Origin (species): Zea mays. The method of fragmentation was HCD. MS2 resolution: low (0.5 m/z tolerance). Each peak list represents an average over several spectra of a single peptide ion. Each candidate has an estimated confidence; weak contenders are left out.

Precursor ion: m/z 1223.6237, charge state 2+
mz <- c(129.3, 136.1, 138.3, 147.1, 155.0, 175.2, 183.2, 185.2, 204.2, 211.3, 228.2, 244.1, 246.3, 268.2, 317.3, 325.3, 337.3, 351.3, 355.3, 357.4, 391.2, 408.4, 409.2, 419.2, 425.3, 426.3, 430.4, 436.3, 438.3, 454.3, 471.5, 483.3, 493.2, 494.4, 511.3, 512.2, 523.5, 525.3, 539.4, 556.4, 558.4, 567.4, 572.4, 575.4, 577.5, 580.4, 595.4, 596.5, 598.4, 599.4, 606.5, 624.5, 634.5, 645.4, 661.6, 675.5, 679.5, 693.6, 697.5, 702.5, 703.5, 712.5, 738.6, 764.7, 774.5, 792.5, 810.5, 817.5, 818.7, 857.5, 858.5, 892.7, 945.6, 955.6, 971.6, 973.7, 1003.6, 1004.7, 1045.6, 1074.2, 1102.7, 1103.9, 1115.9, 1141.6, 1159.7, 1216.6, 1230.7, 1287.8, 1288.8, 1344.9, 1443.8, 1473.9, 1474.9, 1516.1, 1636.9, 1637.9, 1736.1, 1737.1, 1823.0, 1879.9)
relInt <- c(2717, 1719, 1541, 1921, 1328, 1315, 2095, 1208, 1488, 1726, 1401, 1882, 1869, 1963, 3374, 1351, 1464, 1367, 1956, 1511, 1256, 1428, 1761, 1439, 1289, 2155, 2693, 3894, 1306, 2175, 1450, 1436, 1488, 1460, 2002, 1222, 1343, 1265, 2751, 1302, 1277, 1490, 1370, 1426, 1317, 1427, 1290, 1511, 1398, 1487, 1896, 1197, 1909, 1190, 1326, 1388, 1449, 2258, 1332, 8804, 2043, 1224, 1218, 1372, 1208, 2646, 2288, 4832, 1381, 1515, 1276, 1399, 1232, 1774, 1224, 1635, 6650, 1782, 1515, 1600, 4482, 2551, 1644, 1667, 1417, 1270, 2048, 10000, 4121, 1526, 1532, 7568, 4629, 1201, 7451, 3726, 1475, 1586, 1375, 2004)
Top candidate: IGEGPLGSVYWGQVWDGSQIAVK
P(correct): 0.99
Formula: C113H168N28O33 | Explained intensity: 62% | Backbone bonds with an ion: 20 of 22 | Order not fixed by the main ion series: I1-E3
Peak labels: 129.3 = y1-H2O, 136.1 = immonium Y, 147.1 = y1, 228.2 = y2-H2O, 246.3 = y2, 317.3 = y3, 357.4 = b4, 426.3 = a5, 430.4 = y4, 436.3 = b5-H2O, 454.3 = b5, 539.4 = a6, 558.4 = y5, 567.4 = b6, 596.5 = a7, 624.5 = b7, 645.4 = y6, 702.5 = y7, 703.5 = y7 iso1, 792.5 = b9-H2O, 810.5 = b9, 817.5 = y8, 818.7 = y8 iso1, 945.6 = a10, 955.6 = b10-H2O, 1003.6 = y9, 1004.7 = y9 iso1, 1045.6 = y19^2, 1074.2 = y20^2, 1102.7 = y10, 1141.6 = b11-H2O, 1159.7 = b11, 1216.6 = b12, 1230.7 = y11, 1287.8 = y12, 1288.8 = y12 iso1, 1344.9 = b13, 1443.8 = b14, 1473.9 = y13, 1474.9 = y13 iso1, 1636.9 = y14, 1637.9 = y14 iso1, 1736.1 = y15, 1737.1 = y15 iso1, 1823.0 = y16, 1879.9 = y17